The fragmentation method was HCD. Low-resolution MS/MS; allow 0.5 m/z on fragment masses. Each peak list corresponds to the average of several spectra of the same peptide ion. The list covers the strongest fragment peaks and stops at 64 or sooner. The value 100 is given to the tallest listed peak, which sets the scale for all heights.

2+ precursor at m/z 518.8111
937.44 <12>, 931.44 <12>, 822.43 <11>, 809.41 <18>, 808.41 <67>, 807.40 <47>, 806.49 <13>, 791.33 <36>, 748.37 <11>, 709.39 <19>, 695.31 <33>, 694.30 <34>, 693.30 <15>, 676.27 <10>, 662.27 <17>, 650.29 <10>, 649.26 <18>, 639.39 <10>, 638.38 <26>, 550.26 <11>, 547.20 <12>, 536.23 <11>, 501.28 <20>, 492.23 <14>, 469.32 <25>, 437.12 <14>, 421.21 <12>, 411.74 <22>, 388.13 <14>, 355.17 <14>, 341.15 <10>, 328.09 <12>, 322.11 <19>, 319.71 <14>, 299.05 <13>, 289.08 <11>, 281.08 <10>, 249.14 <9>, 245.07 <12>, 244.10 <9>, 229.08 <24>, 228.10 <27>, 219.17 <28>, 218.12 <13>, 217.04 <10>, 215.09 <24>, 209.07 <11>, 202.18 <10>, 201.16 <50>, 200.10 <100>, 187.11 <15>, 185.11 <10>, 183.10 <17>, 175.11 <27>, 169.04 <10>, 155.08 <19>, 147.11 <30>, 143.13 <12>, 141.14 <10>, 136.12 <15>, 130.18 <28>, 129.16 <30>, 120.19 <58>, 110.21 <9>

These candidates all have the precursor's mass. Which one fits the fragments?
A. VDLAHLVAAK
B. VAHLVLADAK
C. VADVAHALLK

It's A: VDLAHLVAAK. Matching the b and y ions to the spectrum gives 18 for A, 5 for B and 3 for C.

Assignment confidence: firm, 99%
Assigned peaks: y1 at 147.11, a2 at 187.11, y2-H2O at 200.10, b2 at 215.09, y2 at 218.12, y3 at 289.08, y6^2 at 319.71, b3 at 328.09, y7^2 at 355.17, y4 at 388.13, y8^2 at 411.74, y9^2 at 469.32, y5 at 501.28, b5 at 536.23, y6 at 638.38, y6 iso1 at 639.39, b6 at 649.26, b6 iso1 at 650.29, y7 at 709.39, b7 at 748.37, y8 at 822.43, y9 at 937.44